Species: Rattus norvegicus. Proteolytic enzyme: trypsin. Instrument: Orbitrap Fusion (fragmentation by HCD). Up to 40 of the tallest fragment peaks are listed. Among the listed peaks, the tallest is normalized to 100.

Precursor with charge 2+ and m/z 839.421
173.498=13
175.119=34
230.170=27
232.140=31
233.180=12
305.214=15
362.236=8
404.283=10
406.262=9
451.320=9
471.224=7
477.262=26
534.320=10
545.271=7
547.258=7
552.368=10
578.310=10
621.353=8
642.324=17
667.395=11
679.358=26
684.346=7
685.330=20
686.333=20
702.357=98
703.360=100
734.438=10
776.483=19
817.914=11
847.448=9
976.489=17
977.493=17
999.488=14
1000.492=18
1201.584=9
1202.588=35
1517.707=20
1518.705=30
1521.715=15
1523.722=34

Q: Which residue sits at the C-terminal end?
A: Arginine, R.

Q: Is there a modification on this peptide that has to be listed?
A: Yes, a TMTpro tag on the N-terminus.

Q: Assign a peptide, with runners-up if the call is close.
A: (+304.21)-GDTTPAEPPFEGR (0.99)

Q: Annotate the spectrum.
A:
  702.36 y6
  175.12 y1
  232.14 y2
  679.36 b4
  477.26 b2
  685.33 y6-NH3
  977.49 b7 iso1
  976.49 b7
  305.21 intact tag
  999.49 y9
  578.31 b3
  1201.58 y11
  847.45 b6
  362.24 b1
  684.35 y6-H2O
  471.22 internal EPPF

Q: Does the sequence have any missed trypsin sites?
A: Count: 0.

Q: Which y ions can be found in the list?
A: y1, y2, y6, y9 and y11.

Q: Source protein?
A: Basal cell adhesion molecule (Bcam, Q9ESS6), residues 484 to 496.

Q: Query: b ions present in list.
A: b1, b2, b3, b4, b6 and b7.